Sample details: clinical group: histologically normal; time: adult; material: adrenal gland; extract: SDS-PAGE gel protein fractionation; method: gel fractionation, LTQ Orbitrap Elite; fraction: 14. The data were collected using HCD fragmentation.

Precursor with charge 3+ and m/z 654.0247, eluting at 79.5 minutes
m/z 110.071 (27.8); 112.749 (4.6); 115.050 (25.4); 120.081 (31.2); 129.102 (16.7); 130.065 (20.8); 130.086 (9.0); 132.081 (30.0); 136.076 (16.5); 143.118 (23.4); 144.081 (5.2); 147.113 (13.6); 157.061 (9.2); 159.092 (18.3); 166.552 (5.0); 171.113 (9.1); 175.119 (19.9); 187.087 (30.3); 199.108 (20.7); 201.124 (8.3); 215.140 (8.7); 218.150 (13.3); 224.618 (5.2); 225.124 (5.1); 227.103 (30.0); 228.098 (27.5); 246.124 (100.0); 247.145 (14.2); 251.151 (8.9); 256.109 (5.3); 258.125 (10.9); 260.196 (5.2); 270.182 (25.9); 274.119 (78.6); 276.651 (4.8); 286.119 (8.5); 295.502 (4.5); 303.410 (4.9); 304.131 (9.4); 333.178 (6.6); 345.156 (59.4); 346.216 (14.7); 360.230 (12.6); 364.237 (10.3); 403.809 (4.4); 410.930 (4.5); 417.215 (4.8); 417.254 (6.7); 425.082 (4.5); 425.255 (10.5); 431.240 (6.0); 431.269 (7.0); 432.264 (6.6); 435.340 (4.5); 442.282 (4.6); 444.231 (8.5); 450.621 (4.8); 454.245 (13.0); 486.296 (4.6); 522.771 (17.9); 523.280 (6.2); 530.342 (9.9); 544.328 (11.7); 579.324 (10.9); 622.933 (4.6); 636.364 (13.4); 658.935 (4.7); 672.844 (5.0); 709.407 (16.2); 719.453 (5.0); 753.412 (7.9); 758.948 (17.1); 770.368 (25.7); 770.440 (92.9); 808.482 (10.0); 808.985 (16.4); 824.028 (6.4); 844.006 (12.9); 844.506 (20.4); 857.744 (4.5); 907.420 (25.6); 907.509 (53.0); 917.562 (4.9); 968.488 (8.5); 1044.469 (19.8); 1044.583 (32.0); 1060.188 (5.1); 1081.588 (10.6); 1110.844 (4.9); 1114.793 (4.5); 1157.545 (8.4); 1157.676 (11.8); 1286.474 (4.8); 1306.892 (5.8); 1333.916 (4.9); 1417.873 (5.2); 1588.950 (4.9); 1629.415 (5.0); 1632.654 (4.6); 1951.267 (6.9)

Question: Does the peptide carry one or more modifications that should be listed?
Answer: No, nothing to report.

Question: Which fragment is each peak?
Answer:
* 175.119 = y_1+
* 431.240 = y_3+
* 544.328 = y_4+
* 454.245 = y_7++
* 522.771 = y_8++
* 579.324 = y_9++
* 274.119 = b_2+
* 345.156 = b_3+
* 444.231 = b_4+
* 256.109 = b_2-H2O+
* 246.124 = a_2+
* 270.182 = internal-AVV
* 346.216 = internal-VVF
* 360.230 = internal-VFL
* 364.237 = internal-LLH
* 417.254 = internal-AVVF
* 110.071 = imm(H)
* 120.081 = imm(F)
* 159.092 = imm(W)

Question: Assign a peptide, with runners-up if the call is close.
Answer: SWAVVFLLHHPEIQQR [99%]

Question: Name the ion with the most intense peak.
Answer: m/z 246.124, ion a_2+, the first 2 residues (SW), charge 1+, minus CO.

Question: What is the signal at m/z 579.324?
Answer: m/z 579.324: y_9++, the last 9 residues (LHHPEIQQR), charge 2+.

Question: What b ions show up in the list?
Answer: b2, b3 and b4.